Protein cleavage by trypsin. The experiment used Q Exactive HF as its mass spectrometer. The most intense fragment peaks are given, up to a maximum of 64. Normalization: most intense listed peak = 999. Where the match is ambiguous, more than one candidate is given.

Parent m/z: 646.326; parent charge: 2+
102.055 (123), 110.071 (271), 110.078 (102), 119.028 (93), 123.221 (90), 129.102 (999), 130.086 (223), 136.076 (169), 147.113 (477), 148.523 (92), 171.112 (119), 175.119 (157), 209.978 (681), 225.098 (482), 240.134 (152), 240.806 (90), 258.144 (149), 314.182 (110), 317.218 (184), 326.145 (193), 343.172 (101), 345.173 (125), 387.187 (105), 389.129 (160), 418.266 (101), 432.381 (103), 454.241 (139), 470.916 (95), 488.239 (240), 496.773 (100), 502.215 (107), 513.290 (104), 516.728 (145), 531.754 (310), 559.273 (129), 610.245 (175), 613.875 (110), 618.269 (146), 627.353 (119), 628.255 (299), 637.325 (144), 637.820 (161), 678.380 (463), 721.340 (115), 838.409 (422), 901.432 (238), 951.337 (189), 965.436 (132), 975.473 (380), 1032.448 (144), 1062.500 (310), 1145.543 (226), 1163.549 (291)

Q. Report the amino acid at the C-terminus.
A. Lysine, K.

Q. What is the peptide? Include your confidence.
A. {"KTSHC[Carbamidomethyl]PYTGLK": "99%"}

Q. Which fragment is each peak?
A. 147.113 y1+ +K; 317.218 y3+ +GL; 418.266 y4+ +T; 678.380 y6+ +PY; 838.409 y7+ +C[Carbamidomethyl]; 975.473 y8+ +H; 488.239 y8++; 1062.500 y9+ +S; 531.754 y9++; 1163.549 y10+ +T; 454.241 b4+; 1032.448 b9+; 516.728 b9++; 1145.543 b10+ +L; 129.102 y1-H2O+; 130.086 y1-NH3+; 637.325 p-H2O++; 637.820 p-NH3++; 171.112 internal GL; 225.098 internal SH; 326.145 internal TSH; 110.071 H immonium; 136.076 Y immonium

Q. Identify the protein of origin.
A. Uncharacterized protein LOC116290938 (LOC116290938, A0A6P8HMQ5, Actinia tenebrosa), residues 18 to 28; the same sequence is also encoded elsewhere (other genes: 1).